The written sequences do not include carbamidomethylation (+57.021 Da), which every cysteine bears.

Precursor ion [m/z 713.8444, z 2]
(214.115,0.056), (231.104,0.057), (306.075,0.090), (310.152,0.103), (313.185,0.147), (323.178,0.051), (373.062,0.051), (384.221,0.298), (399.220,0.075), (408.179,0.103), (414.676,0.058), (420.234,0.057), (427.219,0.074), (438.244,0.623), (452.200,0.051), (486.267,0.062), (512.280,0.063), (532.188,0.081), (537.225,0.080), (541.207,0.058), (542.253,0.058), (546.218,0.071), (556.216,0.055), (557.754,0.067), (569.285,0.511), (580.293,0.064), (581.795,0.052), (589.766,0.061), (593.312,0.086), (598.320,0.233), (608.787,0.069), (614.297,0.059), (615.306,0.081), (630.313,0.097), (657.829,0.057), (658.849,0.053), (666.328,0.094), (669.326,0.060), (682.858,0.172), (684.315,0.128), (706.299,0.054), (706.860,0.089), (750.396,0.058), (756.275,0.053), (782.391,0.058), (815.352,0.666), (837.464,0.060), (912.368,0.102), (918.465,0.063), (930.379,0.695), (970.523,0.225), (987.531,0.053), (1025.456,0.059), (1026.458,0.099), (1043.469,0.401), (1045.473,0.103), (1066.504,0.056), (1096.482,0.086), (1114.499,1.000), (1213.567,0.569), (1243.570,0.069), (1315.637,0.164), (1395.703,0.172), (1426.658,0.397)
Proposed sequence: NVVALDMDMPGHK
Posterior probability: 0.99
Matched intensity: 58%; Backbone bonds with an ion: 8 of 12; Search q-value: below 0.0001; Residues whose order the peaks leave open: N1-V2, P10-K13
Annotated peaks: 1114.499: y10; 930.379: y8; 815.352: y7; 438.244: y4; 1213.567: y11; 569.285: y5; 1043.469: y9; 384.221: b4; 313.185: b3; 684.315: y6; 408.179: y7^2+; 912.368: y8-18; 1096.482: y10-18; 399.220: internal VALD; 557.754: y10^2+; 1025.456: y9-18; 420.234: y4-18; 214.115: b2

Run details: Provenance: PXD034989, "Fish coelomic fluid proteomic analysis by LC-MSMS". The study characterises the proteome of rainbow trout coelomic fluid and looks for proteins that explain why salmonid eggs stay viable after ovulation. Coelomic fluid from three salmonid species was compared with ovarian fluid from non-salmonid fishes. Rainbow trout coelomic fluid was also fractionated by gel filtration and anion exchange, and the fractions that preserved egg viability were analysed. The proteins had been digested by trypsin. Acquisition instrument: timsTOF Pro.